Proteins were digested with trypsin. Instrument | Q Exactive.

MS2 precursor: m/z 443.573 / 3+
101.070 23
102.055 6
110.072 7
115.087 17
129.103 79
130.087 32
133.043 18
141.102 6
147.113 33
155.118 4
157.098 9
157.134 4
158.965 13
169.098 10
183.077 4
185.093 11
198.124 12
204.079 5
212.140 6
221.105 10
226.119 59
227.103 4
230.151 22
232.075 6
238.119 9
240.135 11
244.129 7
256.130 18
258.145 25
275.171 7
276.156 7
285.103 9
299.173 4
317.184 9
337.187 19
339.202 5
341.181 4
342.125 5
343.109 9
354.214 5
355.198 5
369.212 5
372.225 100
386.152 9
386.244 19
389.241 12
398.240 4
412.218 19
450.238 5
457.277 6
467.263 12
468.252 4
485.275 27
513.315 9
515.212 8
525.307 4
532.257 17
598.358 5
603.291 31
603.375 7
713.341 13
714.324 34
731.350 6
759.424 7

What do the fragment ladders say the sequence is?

Converting the precursor at m/z 443.573 (3+) to neutral mass gives 1327.697 Da.

y ladder (C-terminus first), start = water + proton (19.018):
y1 147.113: +128.095 = K
y2 275.171: +128.058 = Q
y3 372.225: +97.054 = P
y4 532.257: +160.032 = C(+57.02)
y5 603.291: +71.034 = A
y6 731.350: +128.059 = Q
The whole peptide (MH+) lies 597.35 above the last y ion, matching residues not identified by this step

For the b series, read from the N-terminus and start from a proton (1.007):
b2 230.151: +229.144 = possibly K + T
b3 317.184: +87.033 = S
b5 485.275: +168.091 = possibly A + P
b6 598.358: +113.083 = L/I

Sequence with mass gaps: <229.144>S<168.091>LQAC[+57.0215]PQK. L is written for L/I.

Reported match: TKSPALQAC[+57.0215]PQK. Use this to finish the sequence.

The gap of 229.144 is TK, calculated 229.143.
The gap of 168.091 is PA, calculated 168.090.
Whole peptide: calculated 1327.692 Da, measured 1327.697.

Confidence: 99%
Marked peaks: 101.070 Imm-Q, 129.103 y1-18, 130.087 y1-17, 133.043 Imm-C(cam), 141.102 internal PA-28, 147.113 y1, 157.098 internal SP-28, 169.098 internal PA, 185.093 internal SP, 198.124 internal PQ-28, 204.079 internal AC[+57.0215]-28, 212.140 b2-18, 226.119 internal PQ, 230.151 b2, 232.075 internal AC[+57.0215], 238.119 internal SPA-18, 256.130 internal SPA, 258.145 y2-17, 275.171 y2, 299.173 b3-18, 317.184 b3, 354.214 y3-18, 355.198 y3-17, 369.212 internal SPAL, 372.225 y3, 386.152 internal C[+57.0215]PQ, 457.277 a5, 467.263 b5-18, 468.252 b5-17, 485.275 b5, 532.257 y4, 598.358 b6, 603.291 y5, 714.324 y6-17, 731.350 y6